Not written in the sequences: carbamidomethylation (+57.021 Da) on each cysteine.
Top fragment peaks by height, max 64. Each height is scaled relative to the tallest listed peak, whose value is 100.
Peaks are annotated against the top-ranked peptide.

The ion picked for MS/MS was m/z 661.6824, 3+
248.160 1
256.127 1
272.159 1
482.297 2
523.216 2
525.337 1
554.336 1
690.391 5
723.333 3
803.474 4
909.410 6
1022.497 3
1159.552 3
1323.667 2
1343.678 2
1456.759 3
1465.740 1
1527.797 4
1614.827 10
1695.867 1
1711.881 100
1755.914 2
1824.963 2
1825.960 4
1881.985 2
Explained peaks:
y15	1711.881
y14	1614.827
y7	909.410
y13	1527.797
y12	1456.759
y6	723.333
y9	1159.552
y8	1022.497
y11	1343.678
y17	1881.985
y4	523.216
int PSALL	482.297
y16	1824.963
b3	272.159
y2	248.160
int PSA	256.127
Peptide matches:
  TGLPSALLAHIWSLCDTK	99%
PTMs: only the fixed ones
Elemental formula: C89H143N23O26S
Calculated monoisotopic mass: 1982.0295 Da
Matched intensity: 87%
Cleavages seen: 13 of 17
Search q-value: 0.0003
Protein's organism: Mus musculus
Neutral mass: 1982.025 Da
Order taken from the database: L8-A9, S13-L14, C15-D16, T17-K18

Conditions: The analysed material came from Mus musculus. Peptides were produced with trypsin as the protease. Instrument = timsTOF Pro. Multiply charged fragments may be listed at their singly charged m/z, since the data were charge-deconvoluted.